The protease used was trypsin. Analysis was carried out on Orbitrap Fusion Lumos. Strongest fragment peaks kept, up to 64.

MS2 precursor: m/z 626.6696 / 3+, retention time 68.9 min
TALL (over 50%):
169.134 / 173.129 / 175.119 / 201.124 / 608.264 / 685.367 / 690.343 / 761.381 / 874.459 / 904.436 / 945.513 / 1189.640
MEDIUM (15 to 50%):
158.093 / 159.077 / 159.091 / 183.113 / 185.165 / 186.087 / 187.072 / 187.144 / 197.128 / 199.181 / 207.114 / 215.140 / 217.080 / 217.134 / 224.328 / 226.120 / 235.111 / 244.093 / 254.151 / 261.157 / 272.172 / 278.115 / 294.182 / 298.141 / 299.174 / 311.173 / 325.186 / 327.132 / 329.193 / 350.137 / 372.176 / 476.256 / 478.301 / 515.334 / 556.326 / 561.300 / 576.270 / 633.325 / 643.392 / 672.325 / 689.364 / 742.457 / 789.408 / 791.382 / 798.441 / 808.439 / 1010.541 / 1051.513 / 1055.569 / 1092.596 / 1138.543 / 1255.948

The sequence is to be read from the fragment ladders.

Taking the precursor at m/z 626.6696 with its charge of 3+, we get a neutral mass of 1876.987 Da.

Here is the y series, read from the C-terminus and starting from water plus a proton (19.018):
y1 175.119: +156.101 = R
y2 272.172: +97.053 = P
y3 329.193: +57.021 = G
y5 556.326: +227.133 = a gap consistent with A + R, or L/I + N, or Q + V
y6 685.367: +129.041 = E
y7 798.441: +113.074 = L/I
y8 945.513: +147.072 = F
y9 1092.596: +147.083 = F
y10 1189.640: +97.044 = P
Intact peptide (MH+) less the final y ion: 688.35 = an open gap

b series from the N-terminal end, starting value H+ (1.007):
b2 186.087: +185.080 = a gap consistent with A + N, or G + Q
b3 299.174: +113.087 = L/I
b5 576.270: +277.096 = a gap consistent with N + Y
b6 689.364: +113.094 = L/I

That gives {185.080}L{277.096}LPFFLE{227.133}GPR; these steps do not settle the rest. L stands for leucine or isoleucine, which have the same mass.

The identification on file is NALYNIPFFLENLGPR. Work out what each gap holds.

Gap 185.080 -> NA (185.080)
Gap 277.096 -> YN (277.106)
Gap 227.133 -> NL (227.127)
Peptide mass: 1876.984 Da (calculated).

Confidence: 99%
Marked peaks: 175.119 -> y1; 1189.640 -> y10; 685.367 -> y6; 945.513 -> y8; 158.093 -> a2; 299.174 -> b3; 1092.596 -> y9; 798.441 -> y7; 556.326 -> y5; 672.325 -> b6-NH3; 689.364 -> b6; 272.172 -> y2; 576.270 -> b5; 329.193 -> y3; 186.087 -> b2; 325.186 -> int. NIP